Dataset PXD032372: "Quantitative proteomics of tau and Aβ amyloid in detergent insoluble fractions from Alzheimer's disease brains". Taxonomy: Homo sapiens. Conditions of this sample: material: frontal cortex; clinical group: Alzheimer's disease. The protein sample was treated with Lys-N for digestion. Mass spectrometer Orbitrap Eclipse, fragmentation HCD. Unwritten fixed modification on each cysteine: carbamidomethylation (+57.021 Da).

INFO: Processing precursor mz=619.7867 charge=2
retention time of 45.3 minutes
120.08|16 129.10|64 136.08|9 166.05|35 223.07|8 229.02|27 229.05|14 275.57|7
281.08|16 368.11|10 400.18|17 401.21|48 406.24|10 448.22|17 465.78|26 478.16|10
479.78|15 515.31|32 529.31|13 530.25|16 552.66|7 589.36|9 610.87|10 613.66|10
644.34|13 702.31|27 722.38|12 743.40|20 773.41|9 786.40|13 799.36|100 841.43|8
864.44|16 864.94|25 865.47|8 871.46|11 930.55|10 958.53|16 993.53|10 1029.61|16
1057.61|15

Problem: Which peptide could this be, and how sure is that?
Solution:
1. KFGDPVVQSDM(ox), probability 0.99

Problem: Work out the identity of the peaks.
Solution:
  120.08 F immonium
  166.05 y1
  281.08 y2
  368.11 y3
  448.22 b4
  478.16 y4-H2O
  644.34 b6
  743.40 b7
  871.46 b8

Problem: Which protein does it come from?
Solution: Heat shock 70 kDa protein 1A (HSPA1A, P0DMV8), residues 77 to 87.

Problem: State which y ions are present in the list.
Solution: y1, y2 and y3.